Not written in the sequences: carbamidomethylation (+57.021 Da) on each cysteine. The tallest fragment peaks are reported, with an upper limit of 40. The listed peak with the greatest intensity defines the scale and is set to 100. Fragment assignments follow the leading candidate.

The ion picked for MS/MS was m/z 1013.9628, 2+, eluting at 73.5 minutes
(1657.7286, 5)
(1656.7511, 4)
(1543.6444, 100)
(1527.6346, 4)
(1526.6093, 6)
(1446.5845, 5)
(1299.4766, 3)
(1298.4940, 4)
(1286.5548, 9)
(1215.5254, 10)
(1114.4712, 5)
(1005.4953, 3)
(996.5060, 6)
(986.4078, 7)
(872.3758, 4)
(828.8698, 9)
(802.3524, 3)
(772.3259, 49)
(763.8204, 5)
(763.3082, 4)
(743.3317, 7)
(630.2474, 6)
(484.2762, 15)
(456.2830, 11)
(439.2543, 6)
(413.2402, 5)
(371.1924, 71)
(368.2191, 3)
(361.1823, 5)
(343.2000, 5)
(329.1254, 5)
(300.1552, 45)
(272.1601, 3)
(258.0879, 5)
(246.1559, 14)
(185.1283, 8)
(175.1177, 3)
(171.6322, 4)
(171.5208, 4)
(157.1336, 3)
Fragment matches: 175.12 = y1+ +R, 246.16 = y2+ +A, 361.18 = y3+ +D, 630.25 = y6+ +N(-17.03)GD, 743.33 = y7+ +L, 872.38 = y8+ +E, 986.41 = y9+ +N, 1114.47 = y10+ +Q, 1215.53 = y11+ +T, 1286.55 = y12+ +A, 1446.58 = y13+ +C, 1543.64 = y14+ +P, 772.33 = y14++, 828.87 = y15++ +L, 300.16 = b3+ +ADI, 371.19 = b4+ +A, 484.28 = b5+ +L, 1526.61 = y14-NH3+, 763.82 = y14-NH3++, 272.16 = a3+, 343.20 = a4+, 456.28 = a5+, 157.13 = internal IA-CO, 185.13 = internal IA, 329.13 = internal PCA, 413.24 = internal DIAL
Top candidate: ADIALPCATQNELN(-17.03)GDDAR
ID confidence: 70%
Other contenders: none of these (confidence 30%)
Precursor neutral mass: 2025.911 Da

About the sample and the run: The protease used was trypsin. The measurements used Orbitrap Exploris 480 as the mass spectrometer and HCD for fragmentation.